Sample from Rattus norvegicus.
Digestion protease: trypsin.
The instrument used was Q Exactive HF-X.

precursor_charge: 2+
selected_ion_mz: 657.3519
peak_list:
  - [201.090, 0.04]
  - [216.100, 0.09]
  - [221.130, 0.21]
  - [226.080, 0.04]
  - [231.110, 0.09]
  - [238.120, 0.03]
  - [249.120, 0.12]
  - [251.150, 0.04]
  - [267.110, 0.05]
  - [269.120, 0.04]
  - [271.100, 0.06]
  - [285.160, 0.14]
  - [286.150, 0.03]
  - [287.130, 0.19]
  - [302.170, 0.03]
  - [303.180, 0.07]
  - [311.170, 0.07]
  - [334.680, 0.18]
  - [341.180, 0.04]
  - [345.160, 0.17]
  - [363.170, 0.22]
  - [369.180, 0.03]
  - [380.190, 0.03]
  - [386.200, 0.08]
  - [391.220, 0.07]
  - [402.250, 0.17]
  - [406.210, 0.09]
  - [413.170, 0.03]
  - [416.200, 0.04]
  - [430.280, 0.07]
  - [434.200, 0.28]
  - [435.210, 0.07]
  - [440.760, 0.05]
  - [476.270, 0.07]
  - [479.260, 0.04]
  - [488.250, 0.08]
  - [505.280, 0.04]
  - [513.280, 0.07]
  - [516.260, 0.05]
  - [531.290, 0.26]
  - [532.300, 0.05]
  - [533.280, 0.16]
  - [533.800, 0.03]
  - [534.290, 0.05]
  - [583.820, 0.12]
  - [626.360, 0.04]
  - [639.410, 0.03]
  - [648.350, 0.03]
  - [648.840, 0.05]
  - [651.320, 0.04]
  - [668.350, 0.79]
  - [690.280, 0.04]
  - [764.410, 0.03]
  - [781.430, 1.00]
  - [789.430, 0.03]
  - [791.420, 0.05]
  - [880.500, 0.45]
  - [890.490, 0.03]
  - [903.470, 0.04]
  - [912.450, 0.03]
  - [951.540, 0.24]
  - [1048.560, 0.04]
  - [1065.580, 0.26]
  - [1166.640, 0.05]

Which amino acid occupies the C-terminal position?
Arginine, R.

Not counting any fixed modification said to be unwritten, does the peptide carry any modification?
No modifications to list.

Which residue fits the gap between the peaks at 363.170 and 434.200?
Gap of 71.030 observed, consistent with residue mass 71.037 for alanine (A).

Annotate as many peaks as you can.
216.100: int TN, 221.130: a2, 231.110: b2-H2O, 249.120: b2, 251.150: int IH, 267.110: int HE, 286.150: y2-NH3, 303.180: y2, 334.680: y5^2, 345.160: b3-H2O, 363.170: b3, 391.220: y6^2, 402.250: y3, 406.210: a4, 416.200: b4-H2O, 434.200: b4, 440.760: y7^2, 476.270: y8^2, 479.260: int VIHE, 505.280: a5, 513.280: y4-H2O, 531.290: y4, 533.280: b5, 583.820: y10^2, 648.350: p-H2O^2, 648.840: p-NH3^2, 651.320: y5-NH3, 668.350: y5, 764.410: y6-NH3, 781.430: y6, 880.500: y7, 912.450: b8, 951.540: y8, 1048.560: y9-NH3, 1065.580: y9, 1166.640: y10

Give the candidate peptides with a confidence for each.
FTNAVIHEVQR
Posterior probability: 99%

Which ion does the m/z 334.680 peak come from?
Assignment for m/z 334.680: y5^2, i.e. the last 5 residues (HEVQR), charge 2+.

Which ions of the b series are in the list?
b2, b3, b4, b5 and b8.

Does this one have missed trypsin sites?
The peptide contains none.

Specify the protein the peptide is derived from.
Cytochrome P450 2D26 (Cyp2d26, P10634), residues 358 to 368; number of other genes with the same peptide: 3.